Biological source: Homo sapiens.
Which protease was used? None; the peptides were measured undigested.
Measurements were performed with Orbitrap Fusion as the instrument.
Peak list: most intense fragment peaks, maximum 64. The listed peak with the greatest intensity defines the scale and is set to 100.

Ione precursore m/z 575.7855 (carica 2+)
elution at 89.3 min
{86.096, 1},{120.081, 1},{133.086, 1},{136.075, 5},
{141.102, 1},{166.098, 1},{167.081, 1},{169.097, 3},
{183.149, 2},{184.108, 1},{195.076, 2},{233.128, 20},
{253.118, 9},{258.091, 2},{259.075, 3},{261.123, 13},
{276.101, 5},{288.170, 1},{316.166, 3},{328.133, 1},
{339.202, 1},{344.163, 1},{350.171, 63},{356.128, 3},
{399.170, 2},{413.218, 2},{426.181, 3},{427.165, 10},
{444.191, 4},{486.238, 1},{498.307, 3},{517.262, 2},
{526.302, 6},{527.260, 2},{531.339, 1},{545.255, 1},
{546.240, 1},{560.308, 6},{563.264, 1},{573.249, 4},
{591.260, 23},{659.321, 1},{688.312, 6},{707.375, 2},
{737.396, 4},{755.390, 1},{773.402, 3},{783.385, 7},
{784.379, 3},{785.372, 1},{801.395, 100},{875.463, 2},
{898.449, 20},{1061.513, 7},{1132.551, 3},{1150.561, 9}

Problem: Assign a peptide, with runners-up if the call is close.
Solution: QM[Oxidation]PAFPLPYA (very strong, 99%)

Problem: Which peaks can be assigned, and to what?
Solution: 86.096 Imm-L/I; 120.081 Imm-F; 136.075 Imm-Y; 141.102 PA-CO internal; 169.097 PA internal; 233.128 PY-CO internal; 253.118 y2; 258.091 b2-H2O; 259.075 b2-NH3; 261.123 PY internal; 276.101 b2; 316.166 PAF internal; 350.171 y3; 356.128 b3-NH3; 413.218 PAFP internal; 426.181 b4-H2O; 427.165 b4-NH3; 444.191 b4; 526.302 PAFPL internal; 527.260 b5-CH4SO; 560.308 y5; 563.264 a5; 573.249 b5-H2O; 591.260 b5; 688.312 b6; 707.375 y6; 737.396 b7-CH4SO; 773.402 a7; 783.385 b7-H2O; 801.395 b7; 875.463 y8; 898.449 b8; 1061.513 b9; 1150.561 p

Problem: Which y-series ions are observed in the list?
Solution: y2, y3, y5, y6 and y8.